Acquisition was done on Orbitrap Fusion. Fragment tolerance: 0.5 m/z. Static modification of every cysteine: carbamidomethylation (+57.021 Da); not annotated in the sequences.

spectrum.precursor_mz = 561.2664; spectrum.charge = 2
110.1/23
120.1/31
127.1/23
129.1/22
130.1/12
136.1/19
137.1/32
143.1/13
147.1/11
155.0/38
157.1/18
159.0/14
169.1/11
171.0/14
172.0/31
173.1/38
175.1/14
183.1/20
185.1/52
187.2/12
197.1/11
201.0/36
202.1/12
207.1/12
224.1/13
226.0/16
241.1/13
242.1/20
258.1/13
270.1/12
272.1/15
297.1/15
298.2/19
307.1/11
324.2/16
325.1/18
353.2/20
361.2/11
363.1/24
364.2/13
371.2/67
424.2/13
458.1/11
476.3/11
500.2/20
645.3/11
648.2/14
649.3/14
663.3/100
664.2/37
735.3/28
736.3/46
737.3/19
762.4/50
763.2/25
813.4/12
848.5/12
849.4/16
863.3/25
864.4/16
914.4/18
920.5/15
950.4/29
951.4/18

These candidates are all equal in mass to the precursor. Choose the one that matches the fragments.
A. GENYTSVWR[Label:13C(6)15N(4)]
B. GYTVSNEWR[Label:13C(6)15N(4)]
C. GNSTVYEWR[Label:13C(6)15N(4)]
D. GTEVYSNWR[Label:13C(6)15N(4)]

Answer: C, GNSTVYEWR[Label:13C(6)15N(4)].

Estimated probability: 99%
Fragment annotation:
- 136.1: imm. Y
- 155.0: b2-NH3+
- 159.0: imm. W
- 172.0: b2+
- 185.1: y1+
- 241.1: b3-H2O+
- 242.1: b3-NH3+
- 353.2: y2-H2O+
- 371.2: y2+
- 500.2: y3+
- 645.3: y4-H2O+
- 663.3: y4+
- 664.2: y4+ isotope
- 762.4: y5+
- 763.2: y5+ isotope
- 863.3: y6+
- 864.4: y6+ isotope
- 950.4: y7+
- 951.4: y7+ isotope